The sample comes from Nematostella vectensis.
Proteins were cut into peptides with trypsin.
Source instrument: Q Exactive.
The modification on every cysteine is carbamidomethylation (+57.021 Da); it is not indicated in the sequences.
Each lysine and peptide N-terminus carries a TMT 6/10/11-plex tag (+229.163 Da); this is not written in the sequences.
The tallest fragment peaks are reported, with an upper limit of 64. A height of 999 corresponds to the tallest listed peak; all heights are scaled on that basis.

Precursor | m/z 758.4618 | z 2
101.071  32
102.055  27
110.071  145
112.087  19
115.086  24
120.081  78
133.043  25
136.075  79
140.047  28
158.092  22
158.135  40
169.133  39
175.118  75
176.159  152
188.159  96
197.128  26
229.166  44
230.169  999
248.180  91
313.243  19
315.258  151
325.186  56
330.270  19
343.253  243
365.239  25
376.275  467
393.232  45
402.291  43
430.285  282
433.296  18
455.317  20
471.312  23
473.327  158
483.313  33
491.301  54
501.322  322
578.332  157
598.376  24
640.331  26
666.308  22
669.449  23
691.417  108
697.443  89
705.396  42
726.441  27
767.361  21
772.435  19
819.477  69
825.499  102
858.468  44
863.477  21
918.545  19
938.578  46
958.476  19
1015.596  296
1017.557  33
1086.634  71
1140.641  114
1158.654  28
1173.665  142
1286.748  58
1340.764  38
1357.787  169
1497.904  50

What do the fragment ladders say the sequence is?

The precursor at m/z 758.4618 with charge 2+ has a neutral mass of 1514.909 Da.

y series | from C-terminus | start H2O + H+ (19.018):
y1 376.275: +357.257 = K(+229.16)
y2 491.301: +115.026 = D
y3 578.332: +87.031 = S
y4 691.417: +113.085 = L/I
y5 819.477: +128.060 = Q
y6 918.545: +99.068 = V
y7 1015.596: +97.051 = P
y8 1086.634: +71.038 = A
y9 1173.665: +87.031 = S
What is left from the last y ion to MH+: 342.25 = L/I with the terminal +229.16

The b series goes from the N-terminus, and its starting value is a proton (1.007):
b1 343.253: +342.246 = L/I with the terminal +229.16
b2 430.285: +87.032 = S
b3 501.322: +71.037 = A
b4 598.376: +97.054 = P
b5 697.443: +99.067 = V
b6 825.499: +128.056 = Q
b7 938.578: +113.079 = L/I
b9 1140.641: +202.063 = a gap (could be A + M, or D + S, in either order)
Interval from the last b ion to the full peptide (MH+ less H2O): 357.26 = K(+229.16)

With a calculated mass of 1514.907 Da, LSAPVQLSDK is the matched peptide. The mass differences alone cannot distinguish L from I.

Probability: 0.99
Assigned peaks: 101.07 is imm Q | 169.13 is int PV-CO | 197.13 is int PV | 230.17 is whole tag | 315.26 is a1 | 325.19 is int PVQ | 343.25 is b1 | 376.28 is y1 | 402.29 is a2 | 430.29 is b2 | 473.33 is a3 | 483.31 is b3-H2O | 491.30 is y2 | 501.32 is b3 | 578.33 is y3 | 598.38 is b4 | 640.33 is int PVQLSD | 669.45 is a5 | 691.42 is y4 | 697.44 is b5 | 819.48 is y5 | 825.50 is b6 | 918.55 is y6 | 938.58 is b7 | 1015.60 is y7 | 1086.63 is y8 | 1140.64 is b9 | 1173.67 is y9